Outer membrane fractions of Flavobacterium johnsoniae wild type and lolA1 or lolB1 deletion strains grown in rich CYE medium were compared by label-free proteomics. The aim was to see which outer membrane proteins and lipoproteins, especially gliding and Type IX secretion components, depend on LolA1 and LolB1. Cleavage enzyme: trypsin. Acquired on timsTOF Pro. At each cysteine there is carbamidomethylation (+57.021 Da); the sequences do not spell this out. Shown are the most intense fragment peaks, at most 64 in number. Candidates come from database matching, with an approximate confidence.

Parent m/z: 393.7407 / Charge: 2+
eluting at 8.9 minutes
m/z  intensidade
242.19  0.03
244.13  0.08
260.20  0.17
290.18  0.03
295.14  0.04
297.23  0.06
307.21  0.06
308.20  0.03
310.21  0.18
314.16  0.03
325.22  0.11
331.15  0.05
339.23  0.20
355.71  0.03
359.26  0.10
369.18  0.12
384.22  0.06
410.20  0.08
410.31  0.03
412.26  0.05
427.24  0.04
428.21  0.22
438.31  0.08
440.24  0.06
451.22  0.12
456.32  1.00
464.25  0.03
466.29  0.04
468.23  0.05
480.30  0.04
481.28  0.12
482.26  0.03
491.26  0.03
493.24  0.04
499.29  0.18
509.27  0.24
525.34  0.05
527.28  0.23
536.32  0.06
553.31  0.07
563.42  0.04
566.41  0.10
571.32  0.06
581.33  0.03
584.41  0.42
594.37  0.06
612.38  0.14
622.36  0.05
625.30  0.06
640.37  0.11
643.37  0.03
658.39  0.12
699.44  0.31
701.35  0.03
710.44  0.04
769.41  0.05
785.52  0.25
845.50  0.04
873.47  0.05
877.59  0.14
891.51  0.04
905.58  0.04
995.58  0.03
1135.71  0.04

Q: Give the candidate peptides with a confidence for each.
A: SDKPVLK (prob. 0.99)

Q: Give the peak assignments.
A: {"int DK": 244.13, "y2": 260.20, "int PVL": 310.21, "int KPV": 325.22, "y3": 359.26, "b4-18": 410.20, "b4": 428.21, "y4": 456.32, "a5": 499.29, "b5-18": 509.27, "b5": 527.28, "y5": 584.41, "b6-18": 622.36, "b6": 640.37, "y6": 699.44}

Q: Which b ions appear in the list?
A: b4, b5 and b6.

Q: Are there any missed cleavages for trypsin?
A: Count: 0.